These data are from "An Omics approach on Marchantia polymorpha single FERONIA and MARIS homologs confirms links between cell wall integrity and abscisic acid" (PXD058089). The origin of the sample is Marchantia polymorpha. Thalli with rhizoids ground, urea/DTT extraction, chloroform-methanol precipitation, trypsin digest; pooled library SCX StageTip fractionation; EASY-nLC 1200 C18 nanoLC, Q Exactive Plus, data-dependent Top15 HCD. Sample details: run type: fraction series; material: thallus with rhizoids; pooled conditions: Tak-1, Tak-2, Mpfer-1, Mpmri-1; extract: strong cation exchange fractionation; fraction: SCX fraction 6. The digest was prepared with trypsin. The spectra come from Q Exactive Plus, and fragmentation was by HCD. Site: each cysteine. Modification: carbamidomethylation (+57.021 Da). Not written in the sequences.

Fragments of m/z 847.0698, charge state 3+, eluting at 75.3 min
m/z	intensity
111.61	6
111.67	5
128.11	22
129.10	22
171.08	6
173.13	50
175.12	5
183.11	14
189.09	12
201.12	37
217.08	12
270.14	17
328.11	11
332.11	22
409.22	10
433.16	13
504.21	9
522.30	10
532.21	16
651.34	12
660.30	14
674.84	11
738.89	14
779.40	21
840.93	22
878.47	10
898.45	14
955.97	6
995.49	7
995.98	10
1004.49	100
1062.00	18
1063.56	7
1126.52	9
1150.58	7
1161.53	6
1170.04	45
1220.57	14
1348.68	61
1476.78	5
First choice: VTSEDPDDGFKPTSGQVQELSFR
Conf.: very high, 99%
Formula: C109H167N29O41
Calculated monoisotopic mass: 2538.1874 Da
Mass error: +0.1 ppm
Protein: Uncharacterized protein (AXG93_399s1250, A0A176WL04)
Protein positions: 432-454
Species: Marchantia polymorpha
Observed mass: 2538.188 Da
Marked peaks:
175.12,y1+ +R
409.22,y3+ +SF
522.30,y4+ +L
651.34,y5+ +E
779.40,y6+ +Q
878.47,y7+ +V
1063.56,y9+ +GQ
1150.58,y10+ +S
1348.68,y12+ +PT
674.84,y12++
1476.78,y13+ +K
738.89,y13++
840.93,y15++ +GF
898.45,y16++ +D
955.97,y17++ +D
1004.49,y18++ +P
1062.00,y19++ +D
1126.52,y20++ +E
1170.04,y21++ +S
1220.57,y22++ +T
201.12,b2+ +VT
995.49,y18-H2O++
995.98,y18-NH3++
1161.53,y21-NH3++
183.11,b2-H2O+
270.14,b3-H2O+
173.13,a2+
171.08,int TS-H2O
189.09,int TS
217.08,int SE
328.11,int DPD
332.11,int SED
433.16,int TSED
660.30,int PDDGFK